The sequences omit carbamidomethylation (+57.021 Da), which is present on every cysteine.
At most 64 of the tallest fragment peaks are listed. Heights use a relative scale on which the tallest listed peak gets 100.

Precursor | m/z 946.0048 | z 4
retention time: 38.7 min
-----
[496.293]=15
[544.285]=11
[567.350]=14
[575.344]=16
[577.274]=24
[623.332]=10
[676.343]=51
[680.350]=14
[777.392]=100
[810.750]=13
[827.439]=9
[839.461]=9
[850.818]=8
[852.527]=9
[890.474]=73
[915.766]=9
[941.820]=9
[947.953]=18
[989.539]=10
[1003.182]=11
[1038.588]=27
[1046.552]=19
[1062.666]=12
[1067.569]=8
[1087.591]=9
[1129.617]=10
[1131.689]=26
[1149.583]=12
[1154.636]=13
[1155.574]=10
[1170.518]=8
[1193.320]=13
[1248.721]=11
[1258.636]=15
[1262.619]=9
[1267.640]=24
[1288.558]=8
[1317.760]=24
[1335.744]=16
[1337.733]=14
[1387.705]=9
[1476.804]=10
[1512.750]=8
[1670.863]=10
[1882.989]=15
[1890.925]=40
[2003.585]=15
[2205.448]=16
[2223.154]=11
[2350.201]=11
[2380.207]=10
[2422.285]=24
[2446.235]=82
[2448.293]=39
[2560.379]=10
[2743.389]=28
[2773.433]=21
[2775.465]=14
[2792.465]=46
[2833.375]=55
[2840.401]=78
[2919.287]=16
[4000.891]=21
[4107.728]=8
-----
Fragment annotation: 577.274 (y4), 676.343 (y5 +V), 777.392 (y6 +T), 890.474 (y7 +L), 989.539 (y8 +V), 1046.552 (y9 +G), 1262.619 (y11 +DT), 680.350 (y12²⁺ +P), 2446.235 (y22), 2743.389 (y25 +PLS), 1038.588 (b10), 1248.721 (b12 +PL), 1335.744 (b13 +S), 1154.636 (b22²⁺), 2422.285 (b23 +N), 2792.465 (b27), 1129.617 (y10-H2O), 1258.636 (y23-NH3²⁺), 1317.760 (b13-H2O), 2775.465 (b27-NH3), 1387.705 (b27-H2O²⁺)
Call: DAPIVN[Deamidated]KVVTPLSPPTNLHLEANPDTGVLTVSWER
Conf.: 0.80
Alternative assignments: anything else 0.20

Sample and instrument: Sample organism: Homo sapiens. Proteolysis: trypsin. Analysis was carried out on maXis.